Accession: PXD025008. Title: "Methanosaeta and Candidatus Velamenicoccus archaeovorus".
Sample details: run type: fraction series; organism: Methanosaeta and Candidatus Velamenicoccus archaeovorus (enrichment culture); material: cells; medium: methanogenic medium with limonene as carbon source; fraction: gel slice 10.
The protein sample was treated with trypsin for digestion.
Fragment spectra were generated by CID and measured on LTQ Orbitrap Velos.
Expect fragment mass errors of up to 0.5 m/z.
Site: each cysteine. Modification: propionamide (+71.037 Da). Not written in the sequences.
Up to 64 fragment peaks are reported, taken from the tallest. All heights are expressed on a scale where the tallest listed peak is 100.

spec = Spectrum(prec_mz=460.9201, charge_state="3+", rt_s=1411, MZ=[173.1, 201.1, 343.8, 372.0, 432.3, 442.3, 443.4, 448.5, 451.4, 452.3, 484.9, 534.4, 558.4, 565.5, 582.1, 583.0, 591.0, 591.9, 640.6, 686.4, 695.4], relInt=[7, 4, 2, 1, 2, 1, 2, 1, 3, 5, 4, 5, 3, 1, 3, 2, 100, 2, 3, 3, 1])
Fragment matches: 591.0 is y12^2, 173.1 is a2, 534.4 is y11^2, 484.9 is y10^2, 201.1 is b2, 640.6 is y13^2
Proposed sequence: TVLVHGGGPSISEK
Confidence in the match: highly likely, 90%
Mods: none; Formula: C60H101N17O20; Error: -1.7 ppm; Share of listed intensity explained: 79%; Bond coverage: 4 of 13; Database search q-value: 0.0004